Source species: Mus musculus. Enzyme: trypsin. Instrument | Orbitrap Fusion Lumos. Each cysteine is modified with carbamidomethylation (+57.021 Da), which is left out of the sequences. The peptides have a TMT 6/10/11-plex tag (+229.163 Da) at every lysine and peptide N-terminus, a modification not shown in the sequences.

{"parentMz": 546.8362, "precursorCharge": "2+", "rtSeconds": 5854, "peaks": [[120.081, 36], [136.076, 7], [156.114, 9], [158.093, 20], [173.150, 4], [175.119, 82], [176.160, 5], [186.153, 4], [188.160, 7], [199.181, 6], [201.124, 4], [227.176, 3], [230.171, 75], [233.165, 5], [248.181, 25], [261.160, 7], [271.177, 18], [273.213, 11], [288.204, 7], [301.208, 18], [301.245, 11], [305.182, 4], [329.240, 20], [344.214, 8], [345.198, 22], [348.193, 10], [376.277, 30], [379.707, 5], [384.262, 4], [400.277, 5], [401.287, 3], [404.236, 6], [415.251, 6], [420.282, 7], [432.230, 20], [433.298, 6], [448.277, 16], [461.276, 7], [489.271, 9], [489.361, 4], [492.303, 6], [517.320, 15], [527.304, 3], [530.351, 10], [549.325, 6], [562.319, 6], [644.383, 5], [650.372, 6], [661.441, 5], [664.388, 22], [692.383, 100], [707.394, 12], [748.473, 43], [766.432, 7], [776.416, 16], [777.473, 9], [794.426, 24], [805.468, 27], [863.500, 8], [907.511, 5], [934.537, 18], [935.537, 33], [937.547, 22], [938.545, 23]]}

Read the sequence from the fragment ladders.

Precursor neutral mass is 1091.658 Da (m/z 546.8362, charge state 2+).

y series read C-terminus first; origin at water plus a proton (19.018):
y1 175.119: +156.101 = R
y2 288.204: +113.085 = L/I
y3 401.287: +113.083 = L/I
y5 661.441: +260.154 = a gap consistent with F + L/I
y6 748.473: +87.032 = S
From the last y ion to the intact peptide (MH+): 344.19 = D with the terminal +229.16

Take a proton (1.007) as the start and read the b series from the N-terminus:
b1 345.198: +344.191 = D with the terminal +229.16
b2 432.230: +87.032 = S
b4 692.383: +260.153 = a gap consistent with F + L/I
b5 805.468: +113.085 = L/I
How far from the last b ion to MH+ minus water? 269.19 = a gap consistent with L/I + R

Partial sequence: DS{260.153}LLR. I and L are not distinguished.

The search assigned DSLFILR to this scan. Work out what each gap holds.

LF accounts for the 260.153 gap (calc. 260.152).
Calculated mass 1091.654 Da; observed 1091.658 Da.

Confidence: 0.95
Peaks accounted for: imm. F 120.081; y1-NH3 158.093; y1 175.119; IL-CO internal 199.181; SL internal 201.124; IL internal 227.176; cleaved tag 230.171; LF-CO internal 233.165; LF internal 261.160; y2-NH3 271.177; y2 288.204; b1 345.198; SLF internal 348.193; y3-NH3 384.262; y3 401.287; a2 404.236; b2 432.230; SLFI internal 461.276; a3 517.320; b3-H2O 527.304; y5 661.441; a4 664.388; b4 692.383; y6 748.473; a5 777.473; b5 805.468